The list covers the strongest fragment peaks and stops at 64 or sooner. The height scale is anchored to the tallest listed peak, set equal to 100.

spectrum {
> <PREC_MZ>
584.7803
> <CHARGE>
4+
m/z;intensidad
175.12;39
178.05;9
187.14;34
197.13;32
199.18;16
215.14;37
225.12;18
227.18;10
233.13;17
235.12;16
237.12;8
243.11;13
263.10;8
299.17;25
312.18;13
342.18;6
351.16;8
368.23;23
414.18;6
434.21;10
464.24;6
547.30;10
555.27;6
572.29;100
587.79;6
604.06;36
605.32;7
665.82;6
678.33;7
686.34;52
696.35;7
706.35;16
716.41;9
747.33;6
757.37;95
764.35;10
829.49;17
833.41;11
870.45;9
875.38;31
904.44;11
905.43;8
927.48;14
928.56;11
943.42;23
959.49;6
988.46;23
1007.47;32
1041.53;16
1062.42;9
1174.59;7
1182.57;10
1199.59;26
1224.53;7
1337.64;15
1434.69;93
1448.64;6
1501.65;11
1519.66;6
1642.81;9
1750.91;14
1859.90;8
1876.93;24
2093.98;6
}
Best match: ELGC(cam)PHAQLMGTNGLANPYHR, probability 0.99
Monoisotopic mass: 2335.0950 Da
Error: -1.2 ppm
Backbone bonds with an ion: 13 of 20
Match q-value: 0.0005
From protein: Protein FAM98A (NEMVEDRAFT_v1g212843, A7SIL8)
Position in protein: 80-100
Precursor neutral mass: 2335.092 Da
What each peak is:
- 572.29: y4
- 757.37: y6
- 686.34: y5
- 175.12: y1
- 215.14: a2
- 875.38: b8-H2O
- 1199.59: y11
- 299.17: internal LAN
- 1876.93: y17
- 988.46: b9-H2O
- 225.12: b2-H2O
- 235.12: internal PH
- 1041.53: y9
- 927.48: y8
- 312.18: y2
- 547.30: internal PHAQL
- 434.21: internal PHAQ
- 1182.57: y11-NH3
- 870.45: y7
- 1642.81: y15
- 1859.90: y17-NH3
- 555.27: y4-NH3
- 1448.64: b14-H2O
- 665.82: y12^2+
- 747.33: b7-H2O
- 464.24: y8^2+
- 2093.98: y19

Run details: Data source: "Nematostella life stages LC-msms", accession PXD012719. The sample material stems from Nematostella vectensis. Digestion: trypsin. Acquired on Q Exactive. The peak lists were processed by MaxQuant, which moves fragments of known charge to their 1+ m/z.